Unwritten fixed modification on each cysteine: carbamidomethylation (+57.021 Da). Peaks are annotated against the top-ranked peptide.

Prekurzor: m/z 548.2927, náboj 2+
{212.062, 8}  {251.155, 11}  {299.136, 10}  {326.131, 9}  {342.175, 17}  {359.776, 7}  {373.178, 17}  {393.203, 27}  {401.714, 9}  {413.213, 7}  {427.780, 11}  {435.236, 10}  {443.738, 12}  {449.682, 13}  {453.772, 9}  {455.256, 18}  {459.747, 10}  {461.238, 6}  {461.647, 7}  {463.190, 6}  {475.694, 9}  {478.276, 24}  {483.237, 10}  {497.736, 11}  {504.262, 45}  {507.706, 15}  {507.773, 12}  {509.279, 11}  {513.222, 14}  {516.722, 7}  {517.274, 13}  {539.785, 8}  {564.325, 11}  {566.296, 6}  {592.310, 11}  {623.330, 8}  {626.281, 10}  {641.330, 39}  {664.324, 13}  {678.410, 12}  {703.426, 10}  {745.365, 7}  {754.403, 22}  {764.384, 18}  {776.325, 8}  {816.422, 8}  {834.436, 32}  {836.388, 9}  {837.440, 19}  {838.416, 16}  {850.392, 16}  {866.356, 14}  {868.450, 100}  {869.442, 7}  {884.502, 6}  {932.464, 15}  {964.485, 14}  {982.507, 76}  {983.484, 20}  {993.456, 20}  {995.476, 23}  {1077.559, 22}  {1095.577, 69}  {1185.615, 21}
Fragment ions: {"y4": 504.262, "y5": 641.330, "y6": 754.403, "y7": 868.450, "y8": 982.507, "b3": 342.175, "b4": 455.256, "b5": 592.310, "b7": 834.436, "y3-H2O": 373.178, "y8-H2O": 964.485, "y8-NH3++": 483.237, "b7-H2O": 816.422, "b8-NH3": 932.464, "precursor-NH3++": 539.785, "precursor": 1095.577, "internal-NLHL": 478.276}
Best match: INNLHLEDK
Certainty: 99%
Mods: none
Molecular formula: C47H78N14O16
Mass error: -1.1 ppm
Backbone bonds with an ion: 6 of 8
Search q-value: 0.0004
Order not shown by the fragments: L6-E7, D8-K9

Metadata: Enzymatic digestion was performed using trypsin. The experiment used timsTOF Pro as its mass spectrometer.